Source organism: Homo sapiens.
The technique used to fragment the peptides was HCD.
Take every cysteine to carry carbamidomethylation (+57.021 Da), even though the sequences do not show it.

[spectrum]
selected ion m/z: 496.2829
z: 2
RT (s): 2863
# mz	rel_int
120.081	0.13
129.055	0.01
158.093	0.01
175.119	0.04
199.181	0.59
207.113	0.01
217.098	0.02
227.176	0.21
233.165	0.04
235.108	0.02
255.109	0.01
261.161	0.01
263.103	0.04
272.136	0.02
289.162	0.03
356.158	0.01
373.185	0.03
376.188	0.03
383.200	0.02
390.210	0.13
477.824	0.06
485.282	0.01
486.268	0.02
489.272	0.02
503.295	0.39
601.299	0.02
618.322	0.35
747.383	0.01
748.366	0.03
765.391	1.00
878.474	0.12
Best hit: LLFDITNR, probability 99%
Elemental formula: C45H74N12O13
Theoretical neutral mass: 990.5498 Da
Error: +1.4 ppm
Bonds covered: 7 of 7
Protein's organism: Homo sapiens
Matched peaks:
* 120.081 = F immonium
* 158.093 = y1-17
* 175.119 = y1
* 199.181 = a2
* 227.176 = b2
* 233.165 = internal LF-28
* 235.108 = internal FD-28
* 261.161 = internal LF
* 263.103 = internal FD
* 272.136 = y2-17
* 289.162 = y2
* 373.185 = y3-17
* 376.188 = internal LFD
* 383.200 = y6^2
* 390.210 = y3
* 485.282 = y4-18
* 486.268 = y4-17
* 489.272 = b4
* 503.295 = y4
* 601.299 = y5-17
* 618.322 = y5
* 747.383 = y6-18
* 748.366 = y6-17
* 765.391 = y6
* 878.474 = y7